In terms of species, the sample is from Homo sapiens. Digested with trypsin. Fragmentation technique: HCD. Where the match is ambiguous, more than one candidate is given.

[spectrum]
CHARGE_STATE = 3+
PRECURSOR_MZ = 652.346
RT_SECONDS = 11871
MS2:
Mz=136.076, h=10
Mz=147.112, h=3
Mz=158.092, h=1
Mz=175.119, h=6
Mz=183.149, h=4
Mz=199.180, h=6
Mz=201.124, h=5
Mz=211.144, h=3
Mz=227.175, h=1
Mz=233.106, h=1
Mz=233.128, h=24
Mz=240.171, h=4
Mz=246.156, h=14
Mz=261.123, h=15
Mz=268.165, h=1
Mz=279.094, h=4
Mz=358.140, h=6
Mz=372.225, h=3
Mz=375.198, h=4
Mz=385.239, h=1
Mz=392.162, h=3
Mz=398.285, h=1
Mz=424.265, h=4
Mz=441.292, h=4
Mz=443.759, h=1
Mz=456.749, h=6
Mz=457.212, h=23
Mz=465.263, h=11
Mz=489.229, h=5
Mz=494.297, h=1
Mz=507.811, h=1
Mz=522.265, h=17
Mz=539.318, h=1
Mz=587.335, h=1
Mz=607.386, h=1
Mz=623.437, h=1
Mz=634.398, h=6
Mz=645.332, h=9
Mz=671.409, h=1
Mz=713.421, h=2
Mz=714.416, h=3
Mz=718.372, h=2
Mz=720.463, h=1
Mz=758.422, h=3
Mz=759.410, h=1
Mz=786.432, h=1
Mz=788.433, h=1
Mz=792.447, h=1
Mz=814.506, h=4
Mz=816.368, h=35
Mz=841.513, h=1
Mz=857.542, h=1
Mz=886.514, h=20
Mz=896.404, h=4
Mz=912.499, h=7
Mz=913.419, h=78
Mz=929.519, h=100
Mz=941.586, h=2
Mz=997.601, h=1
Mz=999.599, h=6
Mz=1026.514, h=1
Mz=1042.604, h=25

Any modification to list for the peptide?
Yes, carbamylation on the N-terminus.

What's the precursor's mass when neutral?
Result 1954.016 Da; calc: (m/z − 1.00728) × 3.

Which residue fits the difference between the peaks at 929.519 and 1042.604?
The spacing comes out at 113.085. That corresponds to leucine or isoleucine (L/I), residue mass 113.084.

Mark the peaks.
175.12 [y1] | 246.16 [y2] | 375.20 [y3] | 522.27 [y4] | 816.37 [y6] | 913.42 [y7] | 457.21 [y7(2+)] | 1026.51 [y8] | 441.29 [b3] | 929.52 [b7] | 465.26 [b7(2+)] | 1042.60 [b8] | 158.09 [y1-NH3] | 896.40 [y7-NH3] | 268.17 [b2-NH3] | 424.27 [b3-NH3] | 634.40 [b5-NH3] | 912.50 [b7-NH3] | 456.75 [b7-NH3(2+)] | 183.15 [internal PL-CO] | 211.14 [internal PL] | 233.13 [internal PY-CO] | 261.12 [internal PY] | 392.16 [internal PYM] | 136.08 [imm(Y)]

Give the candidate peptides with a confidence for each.
[Carbamyl]-KLRPLYDIPYMFEAR
Conf.: confident, 99%